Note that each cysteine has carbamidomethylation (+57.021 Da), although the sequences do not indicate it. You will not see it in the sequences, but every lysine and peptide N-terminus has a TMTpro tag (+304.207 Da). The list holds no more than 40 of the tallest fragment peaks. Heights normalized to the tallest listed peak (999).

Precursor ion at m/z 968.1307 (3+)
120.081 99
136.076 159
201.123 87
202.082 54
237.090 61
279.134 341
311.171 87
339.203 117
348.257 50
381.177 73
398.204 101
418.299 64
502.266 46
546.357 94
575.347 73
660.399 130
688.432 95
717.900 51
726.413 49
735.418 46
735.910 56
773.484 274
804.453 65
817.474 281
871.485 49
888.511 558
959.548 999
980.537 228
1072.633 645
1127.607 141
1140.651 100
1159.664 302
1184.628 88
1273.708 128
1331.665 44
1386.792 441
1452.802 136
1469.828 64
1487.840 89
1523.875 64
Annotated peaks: {"120.081": "F immonium", "136.076": "Y immonium", "279.134": "y(2)", "339.203": "internal-PLQ", "502.266": "internal-PLQY", "575.347": "b(3)", "688.432": "b(4)", "817.474": "b(5)", "980.537": "b(6)", "1127.607": "b(7)", "1184.628": "b(8)", "1331.665": "b(9)"}
Sequences that fit:
#1 VGNIEYFGM[+15.9949]GGFYGFPLQYYPY [90%]
Modified residues: oxidation on M9
Elemental formula: C136[13C]7H189N25[15N]2O36S
Calculated monoisotopic mass: 2901.3685 Da
Mass error: +0.6 ppm
Backbone bonds with an ion: 8 of 21
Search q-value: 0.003
Organism: Rattus norvegicus
Cleavage: one end was not made by the enzyme
Residues whose order the peaks leave open: V1-N3, G10-Y20, P21-Y22

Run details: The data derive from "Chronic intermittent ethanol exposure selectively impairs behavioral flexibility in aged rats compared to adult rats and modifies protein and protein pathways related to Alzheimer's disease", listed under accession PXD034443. Organism(s): Rattus norvegicus. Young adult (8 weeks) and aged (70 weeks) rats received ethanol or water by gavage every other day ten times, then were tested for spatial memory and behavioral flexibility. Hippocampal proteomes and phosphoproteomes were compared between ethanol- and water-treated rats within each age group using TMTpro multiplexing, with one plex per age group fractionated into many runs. The sample: material: hippocampus; time: young adult (8 weeks old at start); tmt mix: ethanol gavage and water gavage rats; fraction: 13. enzyme=trypsin. The measurements were made on Q Exactive HF.